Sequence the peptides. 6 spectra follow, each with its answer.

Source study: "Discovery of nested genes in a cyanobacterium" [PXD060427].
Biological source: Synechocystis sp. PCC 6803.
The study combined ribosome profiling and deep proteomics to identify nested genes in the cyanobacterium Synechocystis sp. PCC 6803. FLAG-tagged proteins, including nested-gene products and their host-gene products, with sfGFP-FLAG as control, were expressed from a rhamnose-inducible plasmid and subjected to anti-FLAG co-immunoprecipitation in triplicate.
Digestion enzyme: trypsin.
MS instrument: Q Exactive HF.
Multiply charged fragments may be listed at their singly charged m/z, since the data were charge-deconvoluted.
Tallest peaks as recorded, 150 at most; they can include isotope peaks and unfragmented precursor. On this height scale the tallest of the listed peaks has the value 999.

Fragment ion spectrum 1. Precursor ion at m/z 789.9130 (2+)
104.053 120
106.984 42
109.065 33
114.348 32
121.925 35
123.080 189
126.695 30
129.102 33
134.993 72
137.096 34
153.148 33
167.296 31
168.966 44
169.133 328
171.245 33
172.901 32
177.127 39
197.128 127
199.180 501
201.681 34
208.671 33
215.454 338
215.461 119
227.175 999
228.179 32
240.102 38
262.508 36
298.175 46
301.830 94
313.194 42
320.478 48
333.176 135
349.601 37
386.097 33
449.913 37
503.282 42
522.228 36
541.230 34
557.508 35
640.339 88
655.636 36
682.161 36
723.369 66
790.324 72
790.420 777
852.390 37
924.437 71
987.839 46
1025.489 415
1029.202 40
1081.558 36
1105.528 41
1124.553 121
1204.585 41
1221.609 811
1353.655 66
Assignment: ILMPVTNSGYGIGEK 0.99
Assignments: y3 (333.176), y5 (503.282), y7 (723.369), y9 (924.437), y10 (1025.489), y11 (1124.553), y12 (1221.609), b2 (227.175), y1-H2O (129.102), y12-NH3 (1204.585), a2 (199.180), internal PV-CO (169.133), internal PV (197.128), internal PVT (298.175), imm(M) (104.053), b2 isotope (228.179)

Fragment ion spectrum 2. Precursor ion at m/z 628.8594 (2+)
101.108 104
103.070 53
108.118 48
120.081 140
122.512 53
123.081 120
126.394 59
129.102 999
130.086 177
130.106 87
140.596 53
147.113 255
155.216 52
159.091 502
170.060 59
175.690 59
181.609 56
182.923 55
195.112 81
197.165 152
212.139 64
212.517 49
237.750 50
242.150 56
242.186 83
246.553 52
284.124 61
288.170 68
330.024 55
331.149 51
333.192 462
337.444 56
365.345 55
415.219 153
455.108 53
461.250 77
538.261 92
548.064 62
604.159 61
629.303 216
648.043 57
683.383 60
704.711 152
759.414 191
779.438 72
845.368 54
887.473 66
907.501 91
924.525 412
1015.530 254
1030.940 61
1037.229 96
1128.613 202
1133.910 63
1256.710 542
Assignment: KLQQANLQWK 0.99
Assignments: y1 (147.113), y2 (333.192), y3 (461.250), y6 (759.414), y7 (887.473), y8 (1015.530), y9 (1128.613), b2 (242.186), b6 (683.383), b8 (924.525), y1-H2O (129.102), y1-NH3 (130.086), b7-NH3 (779.438), b8-NH3 (907.501), a1 (101.108), precursor (1256.710), internal LQ (242.150), imm(W) (159.091), y1-H2O isotope (130.106)

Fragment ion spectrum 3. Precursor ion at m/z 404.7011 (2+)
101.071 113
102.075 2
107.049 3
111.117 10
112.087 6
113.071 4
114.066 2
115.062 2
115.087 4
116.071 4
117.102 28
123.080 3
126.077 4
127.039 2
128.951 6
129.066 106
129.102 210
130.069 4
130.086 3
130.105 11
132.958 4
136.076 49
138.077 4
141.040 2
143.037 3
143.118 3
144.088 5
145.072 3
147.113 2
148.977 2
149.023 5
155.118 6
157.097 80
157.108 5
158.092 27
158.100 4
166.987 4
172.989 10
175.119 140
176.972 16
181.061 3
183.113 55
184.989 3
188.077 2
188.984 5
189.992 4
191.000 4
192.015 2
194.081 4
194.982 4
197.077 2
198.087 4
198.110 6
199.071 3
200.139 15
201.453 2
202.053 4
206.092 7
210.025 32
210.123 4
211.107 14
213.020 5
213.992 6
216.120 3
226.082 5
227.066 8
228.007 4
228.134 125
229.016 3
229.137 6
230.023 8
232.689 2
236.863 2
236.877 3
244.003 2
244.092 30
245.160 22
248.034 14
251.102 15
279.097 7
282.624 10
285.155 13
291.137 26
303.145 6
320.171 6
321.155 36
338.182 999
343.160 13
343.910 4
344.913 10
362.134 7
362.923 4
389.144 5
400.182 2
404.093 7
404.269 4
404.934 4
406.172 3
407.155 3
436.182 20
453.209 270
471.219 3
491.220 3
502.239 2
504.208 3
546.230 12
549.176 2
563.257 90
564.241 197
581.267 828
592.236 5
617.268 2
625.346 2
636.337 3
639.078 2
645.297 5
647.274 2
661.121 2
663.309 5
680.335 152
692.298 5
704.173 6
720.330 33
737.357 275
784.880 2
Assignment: AGVQDYR 0.99
Assignments: y1 (175.119), y2 (338.182), y3 (453.209), y4 (581.267), y4++ (291.137), y5 (680.335), y6 (737.357), b2 (129.066), b3 (228.134), b5 (471.219), y1-H2O (157.108), y1-NH3 (158.092), y2-H2O (320.171), y2-NH3 (321.155), y3-NH3 (436.182), y4-H2O (563.257), y4-NH3 (564.241), y4-NH3++ (282.624), y5-NH3 (663.309), y6-NH3 (720.330), b3-H2O (210.123), a2 (101.071), a3 (200.139), internal GV-CO (129.102), internal GV (157.097), internal QD (244.092), internal DY-CO (251.102), internal DY (279.097), internal GVQ (285.155), internal VQD (343.160), internal GVQD (400.182), internal QDY (407.155), imm(R-NH3) (112.087), imm(Y) (136.076), a2 isotope (102.075), b2 isotope (130.069), internal GV-CO isotope (130.105), internal GV isotope (158.100), b3 isotope (229.137)

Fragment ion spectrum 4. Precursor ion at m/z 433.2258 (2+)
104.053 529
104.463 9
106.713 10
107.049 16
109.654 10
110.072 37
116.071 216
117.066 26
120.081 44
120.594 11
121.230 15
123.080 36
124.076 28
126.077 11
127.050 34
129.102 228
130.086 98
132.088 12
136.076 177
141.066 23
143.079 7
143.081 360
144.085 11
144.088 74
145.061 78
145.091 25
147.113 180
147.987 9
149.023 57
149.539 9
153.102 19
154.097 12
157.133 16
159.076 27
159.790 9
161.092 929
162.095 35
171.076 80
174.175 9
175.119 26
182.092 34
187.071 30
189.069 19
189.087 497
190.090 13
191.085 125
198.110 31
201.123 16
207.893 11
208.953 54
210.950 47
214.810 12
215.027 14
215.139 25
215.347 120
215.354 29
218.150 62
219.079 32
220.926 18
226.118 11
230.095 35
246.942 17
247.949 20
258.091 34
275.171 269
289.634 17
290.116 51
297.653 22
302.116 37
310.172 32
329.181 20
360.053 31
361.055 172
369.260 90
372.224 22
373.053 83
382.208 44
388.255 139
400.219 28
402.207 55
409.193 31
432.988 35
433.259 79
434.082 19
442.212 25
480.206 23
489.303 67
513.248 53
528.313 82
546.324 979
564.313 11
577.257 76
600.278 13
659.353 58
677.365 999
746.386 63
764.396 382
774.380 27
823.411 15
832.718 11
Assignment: TSMGTLGAK 0.99
Assignments: y1 (147.113), y2 (218.150), y3 (275.171), y4 (388.255), y5 (489.303), y6 (546.324), y7 (677.365), y8 (764.396), b2 (189.087), y1-H2O (129.102), y1-NH3 (130.086), y2-NH3 (201.123), y6-H2O (528.313), y7-H2O (659.353), y8-H2O (746.386), b2-H2O (171.076), b3-H2O (302.116), a2 (161.092), internal GT-H2O (141.066), internal GT (159.076), internal MG (189.069), internal SM-CO (191.085), internal TL (215.139), internal SM (219.079), internal MGT (290.116), internal GTLG (329.181), imm(M) (104.053), a2 isotope (162.095), b2 isotope (190.090)

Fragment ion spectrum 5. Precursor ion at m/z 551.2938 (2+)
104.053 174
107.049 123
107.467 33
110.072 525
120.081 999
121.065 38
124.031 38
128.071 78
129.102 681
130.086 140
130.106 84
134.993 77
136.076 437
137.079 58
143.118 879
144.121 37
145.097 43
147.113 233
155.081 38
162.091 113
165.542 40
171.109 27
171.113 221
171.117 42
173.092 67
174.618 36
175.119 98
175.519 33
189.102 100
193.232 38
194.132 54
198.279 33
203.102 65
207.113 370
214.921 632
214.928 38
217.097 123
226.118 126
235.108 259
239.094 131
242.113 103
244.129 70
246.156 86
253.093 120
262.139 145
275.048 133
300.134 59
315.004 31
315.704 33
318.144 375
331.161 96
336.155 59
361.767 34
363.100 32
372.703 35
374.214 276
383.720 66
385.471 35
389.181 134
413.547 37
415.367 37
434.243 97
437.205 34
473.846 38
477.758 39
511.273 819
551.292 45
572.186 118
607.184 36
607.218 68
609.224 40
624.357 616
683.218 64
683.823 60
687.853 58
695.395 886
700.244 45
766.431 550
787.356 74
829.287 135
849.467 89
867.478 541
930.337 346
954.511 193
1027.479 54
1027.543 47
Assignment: FSTAALHQAR 0.99
Assignments: y1 (175.119), y2 (246.156), y3 (374.214), y4 (511.273), y5 (624.357), y6 (695.395), y7 (766.431), y7++ (383.720), y8 (867.478), y8++ (434.243), y9 (954.511), y9++ (477.758), b2 (235.108), b3 (336.155), y8-H2O (849.467), b2-H2O (217.097), b3-H2O (318.144), b4-H2O (389.181), a2 (207.113), precursor++ (551.292), internal TA-CO (145.097), internal TA-H2O (155.081), internal TA (173.092), internal TAA-H2O (226.118), internal TAA (244.129), internal STAA (331.161), imm(H) (110.072), imm(F) (120.081)

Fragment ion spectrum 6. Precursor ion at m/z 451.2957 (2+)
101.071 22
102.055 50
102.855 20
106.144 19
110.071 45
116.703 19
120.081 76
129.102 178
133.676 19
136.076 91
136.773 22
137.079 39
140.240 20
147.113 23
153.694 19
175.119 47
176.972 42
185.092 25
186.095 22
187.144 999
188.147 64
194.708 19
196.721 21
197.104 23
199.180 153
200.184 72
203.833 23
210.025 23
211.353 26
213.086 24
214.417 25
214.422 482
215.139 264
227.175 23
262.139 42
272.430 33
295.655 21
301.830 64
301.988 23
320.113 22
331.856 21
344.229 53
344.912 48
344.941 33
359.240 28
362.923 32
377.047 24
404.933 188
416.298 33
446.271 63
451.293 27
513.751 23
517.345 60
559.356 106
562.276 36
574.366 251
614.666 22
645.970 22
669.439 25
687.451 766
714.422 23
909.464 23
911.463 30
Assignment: TILGTLRK 0.99
Assignments: y1 (147.113), y3 (416.298), y4 (517.345), y5 (574.366), y6 (687.451), y6++ (344.229), b2 (215.139), y1-H2O (129.102), y6-H2O (669.439), a2 (187.144), precursor++ (451.293), internal IL-CO (199.180), internal IL (227.175), a2 isotope (188.147)